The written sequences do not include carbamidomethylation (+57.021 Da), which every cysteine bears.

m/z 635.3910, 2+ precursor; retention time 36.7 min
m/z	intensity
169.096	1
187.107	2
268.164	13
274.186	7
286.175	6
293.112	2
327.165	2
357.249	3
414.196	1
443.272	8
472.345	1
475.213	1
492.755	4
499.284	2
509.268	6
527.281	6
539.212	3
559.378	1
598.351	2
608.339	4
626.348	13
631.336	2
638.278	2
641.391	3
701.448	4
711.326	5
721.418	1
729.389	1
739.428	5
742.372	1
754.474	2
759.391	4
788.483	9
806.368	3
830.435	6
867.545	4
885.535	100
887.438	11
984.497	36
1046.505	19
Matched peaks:
| m/z | ion |
|---|---|
| 472.35 | y4 |
| 559.38 | y5 +S |
| 701.45 | y7 +AA |
| 788.48 | y8 +S |
| 885.54 | y9 +P |
| 443.27 | y9^2+ |
| 187.11 | b2 +VS |
| 286.18 | b3 +V |
| 169.10 | b2-H2O |
| 268.16 | b3-H2O |
| 327.17 | int PSAA |
| 414.20 | int PSAAS |
| 527.28 | int PSAASL |
Interpretation: VSVVPSAASLVIK [very strong]
Modified residues: none
Calculated monoisotopic mass: 1268.7704 Da
Mass error: -2.3 ppm
Share of listed intensity explained: 51%
Cleavages seen: 7 of 12
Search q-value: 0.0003
Protein: 60S ribosomal protein L12 (PPAR00522_LOCUS17377, A0A7S0YN76)
Location: 72-84
Observed mass: 1268.767 Da

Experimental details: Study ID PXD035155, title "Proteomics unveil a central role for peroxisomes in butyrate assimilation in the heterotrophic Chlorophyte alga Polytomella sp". The sample analysed here came from Polytomella sp. SAG 198.80. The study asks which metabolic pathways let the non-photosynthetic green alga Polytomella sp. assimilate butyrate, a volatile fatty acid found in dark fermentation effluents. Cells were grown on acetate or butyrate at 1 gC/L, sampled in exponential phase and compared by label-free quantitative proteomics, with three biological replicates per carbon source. Recorded for this sample: strain: SAG 198.80; material: cells; medium: HBP medium with butyrate (1 gC/L); time: exponential growth phase. The digesting enzyme was trypsin. Instrument = Q Exactive HF.